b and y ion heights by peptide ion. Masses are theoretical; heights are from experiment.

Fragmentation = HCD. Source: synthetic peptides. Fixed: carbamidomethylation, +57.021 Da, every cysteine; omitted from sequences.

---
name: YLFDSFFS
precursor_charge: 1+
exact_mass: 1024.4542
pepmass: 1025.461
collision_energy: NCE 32
mz: [253.12, 277.15, 400.19, 424.22, 539.25, 626.28, 773.35]
intensity: [26, 100, 7, 22, 20, 17, 3]
assignment: ["y2", "b2", "y3", "b3", "b4", "b5", "b6"]

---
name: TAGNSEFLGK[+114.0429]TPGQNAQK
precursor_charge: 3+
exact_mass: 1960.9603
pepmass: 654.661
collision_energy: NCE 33
mz: [147.11, 173.09, 230.11, 275.17, 344.16, 346.21, 371.70, 422.22, 431.19, 460.25, 543.29, 560.23, 571.80, 588.31, 628.34, 645.33, 701.88, 707.30, 742.38, 809.91, 820.38, 843.43, 866.93, 895.45, 1085.57, 1142.59, 1255.68, 1402.74]
intensity: [6, 28, 5, 4, 2, 4, 17, 2, 2, 8, 2, 2, 3, 3, 3, 15, 4, 2, 100, 1, 2, 34, 2, 4, 6, 23, 8, 4]
assignment: ["y1", "b2", "b3", "y2", "b4", "y3", "y7(2+)", "y8(2+)", "b5", "y4", "y9(2+)", "b6", "y10(2+)", "y5", "y11(2+)", "y6", "y12(2+)", "b7", "y7", "y14(2+)", "b8", "y8", "y15(2+)", "y16(2+)", "y9", "y10", "y11", "y12"]

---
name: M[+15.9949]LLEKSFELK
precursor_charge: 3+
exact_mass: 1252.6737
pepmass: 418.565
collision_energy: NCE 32
mz: [147.11, 260.20, 261.13, 312.17, 374.21, 376.22, 389.24, 440.74, 497.28, 536.31, 553.83, 623.34, 751.43, 880.48, 993.56]
intensity: [89, 100, 16, 3, 14, 13, 26, 13, 28, 48, 5, 79, 38, 28, 3]
assignment: ["y1", "y2", "b2", "y5(2+)", "b3", "y6(2+)", "y3", "y7(2+)", "y8(2+)", "y4", "y9(2+)", "y5", "y6", "y7", "y8"]

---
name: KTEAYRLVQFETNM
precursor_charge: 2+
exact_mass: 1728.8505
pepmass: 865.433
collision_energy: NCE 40
mz: [150.06, 230.15, 264.10, 359.19, 365.15, 430.23, 431.74, 481.28, 545.31, 593.29, 618.84, 683.36, 749.39, 862.48, 961.55, 1089.61, 1137.57, 1236.67, 1300.64, 1365.72, 1371.67]
intensity: [61, 35, 83, 17, 22, 17, 17, 22, 43, 17, 13, 9, 100, 39, 91, 65, 17, 13, 4, 17, 9]
assignment: ["y1", "b2", "y2", "b3", "y3", "b4", "b7(2+)", "b8(2+)", "b9(2+)", "b5", "b10(2+)", "b11(2+)", "b6", "b7", "b8", "b9", "y9", "b10", "y10", "b11", "y11"]